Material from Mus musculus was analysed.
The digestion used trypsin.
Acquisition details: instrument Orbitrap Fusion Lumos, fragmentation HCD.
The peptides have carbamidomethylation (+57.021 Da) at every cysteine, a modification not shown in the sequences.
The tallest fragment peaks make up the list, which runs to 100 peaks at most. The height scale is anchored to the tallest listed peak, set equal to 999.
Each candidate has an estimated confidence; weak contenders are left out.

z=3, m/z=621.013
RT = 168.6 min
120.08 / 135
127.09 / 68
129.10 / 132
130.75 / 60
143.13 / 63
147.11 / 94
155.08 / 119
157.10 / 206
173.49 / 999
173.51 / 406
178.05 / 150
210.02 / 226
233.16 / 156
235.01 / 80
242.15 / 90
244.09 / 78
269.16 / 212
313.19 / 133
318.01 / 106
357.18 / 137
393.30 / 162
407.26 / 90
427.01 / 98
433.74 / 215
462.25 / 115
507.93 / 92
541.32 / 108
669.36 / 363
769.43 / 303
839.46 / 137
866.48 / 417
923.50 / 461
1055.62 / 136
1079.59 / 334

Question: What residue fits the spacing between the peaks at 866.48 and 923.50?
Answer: For a gap of 57.02, the match is glycine (G), with residue mass 57.02.

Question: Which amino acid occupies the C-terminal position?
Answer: K, that is, lysine.

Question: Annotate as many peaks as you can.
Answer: 120.08 imm. F; 127.09 internal GP-CO; 129.10 y1-H2O+; 147.11 y1+; 155.08 internal GP; 157.10 internal GV; 242.15 b2+; 244.09 internal NE; 313.19 b3+; 357.18 internal INE; 407.26 y3+; 433.74 y7++; 462.25 y8++; 669.36 b6+; 769.43 y6+; 839.46 b8+; 866.48 y7+; 923.50 y8+; 1079.59 y10+

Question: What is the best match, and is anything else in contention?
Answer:
#1 IQAINEIGVGPFSQFIK (99%)

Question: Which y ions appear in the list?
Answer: y1, y3, y6, y7, y8 and y10.

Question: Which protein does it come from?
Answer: Fibronectin type III domain-containing protein 3B (Fndc3b, Q6NWW9), residues 938 to 954.

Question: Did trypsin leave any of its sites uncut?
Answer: Count: 0.

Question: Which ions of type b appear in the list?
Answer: b2, b3, b6 and b8.